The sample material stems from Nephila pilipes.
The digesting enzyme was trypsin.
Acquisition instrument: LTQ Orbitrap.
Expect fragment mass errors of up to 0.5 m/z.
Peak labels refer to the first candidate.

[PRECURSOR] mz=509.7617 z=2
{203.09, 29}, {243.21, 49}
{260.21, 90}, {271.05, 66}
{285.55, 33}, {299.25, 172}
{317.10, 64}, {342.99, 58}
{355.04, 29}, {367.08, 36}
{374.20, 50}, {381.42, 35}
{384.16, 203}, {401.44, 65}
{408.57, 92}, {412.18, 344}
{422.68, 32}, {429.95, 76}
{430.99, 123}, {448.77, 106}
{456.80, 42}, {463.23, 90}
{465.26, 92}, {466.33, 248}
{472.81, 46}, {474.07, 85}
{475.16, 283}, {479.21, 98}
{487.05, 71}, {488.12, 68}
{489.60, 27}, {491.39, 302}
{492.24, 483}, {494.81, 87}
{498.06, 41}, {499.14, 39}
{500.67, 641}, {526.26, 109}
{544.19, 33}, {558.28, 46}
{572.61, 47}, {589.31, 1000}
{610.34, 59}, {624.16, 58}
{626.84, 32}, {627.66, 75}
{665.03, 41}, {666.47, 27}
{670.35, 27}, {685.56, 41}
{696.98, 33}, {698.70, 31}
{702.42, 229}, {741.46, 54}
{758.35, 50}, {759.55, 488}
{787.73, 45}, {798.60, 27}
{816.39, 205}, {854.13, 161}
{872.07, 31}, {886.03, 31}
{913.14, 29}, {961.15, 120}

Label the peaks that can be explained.
374.20: y3 +LNK, 475.16: y4 +T, 589.31: y5 +N, 702.42: y6 +L, 816.39: y7 +N, 408.57: y7²⁺, 203.09: b2 +DS, 317.10: b3 +N, 544.19: b5 +LN, 758.35: b7 +TL, 412.18: b4-H2O, 526.26: b5-H2O, 500.67: precursor-H2O²⁺

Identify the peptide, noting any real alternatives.
DSNLNTLNK (confidence 99%)